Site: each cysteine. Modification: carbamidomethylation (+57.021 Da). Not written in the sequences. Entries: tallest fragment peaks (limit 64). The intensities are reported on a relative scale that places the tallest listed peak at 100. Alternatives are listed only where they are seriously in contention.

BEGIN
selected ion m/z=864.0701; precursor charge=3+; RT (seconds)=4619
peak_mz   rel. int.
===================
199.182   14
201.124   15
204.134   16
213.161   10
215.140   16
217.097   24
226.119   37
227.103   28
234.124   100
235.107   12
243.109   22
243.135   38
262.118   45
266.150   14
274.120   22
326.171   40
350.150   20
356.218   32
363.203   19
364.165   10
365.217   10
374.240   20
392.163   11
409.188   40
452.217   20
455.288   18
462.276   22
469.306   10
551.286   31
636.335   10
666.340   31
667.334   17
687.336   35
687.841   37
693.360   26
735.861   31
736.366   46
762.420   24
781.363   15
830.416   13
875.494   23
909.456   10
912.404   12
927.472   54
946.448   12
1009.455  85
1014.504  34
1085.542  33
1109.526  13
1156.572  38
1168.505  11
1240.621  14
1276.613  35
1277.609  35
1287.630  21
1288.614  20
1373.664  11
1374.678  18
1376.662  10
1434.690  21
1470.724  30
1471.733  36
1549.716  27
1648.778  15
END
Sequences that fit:
1. NFFSGFGGQVDFMAASPHGFDGLGK: 0.99
Formula: C119H164N30O34S
Share of listed intensity explained: 36%
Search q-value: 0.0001
Precursor neutral mass: 2589.188 Da
Annotated peaks: 204.134 is y2 +GK; 374.240 is y4 +GL; 636.335 is y6 +FD; 693.360 is y7 +G; 830.416 is y8 +H; 927.472 is y9 +P; 1014.504 is y10 +S; 1085.542 is y11 +A; 1156.572 is y12 +A; 1287.630 is y13 +M; 1434.690 is y14 +F; 1549.716 is y15 +D; 1648.778 is y16 +V; 262.118 is b2 +NF; 409.188 is b3 +F; 909.456 is y9-H2O; 392.163 is b3-NH3; 234.124 is a2; 243.109 is int. GGQ; 274.120 is int. MAA

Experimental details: Cleaved with trypsin. Dissociation method: HCD.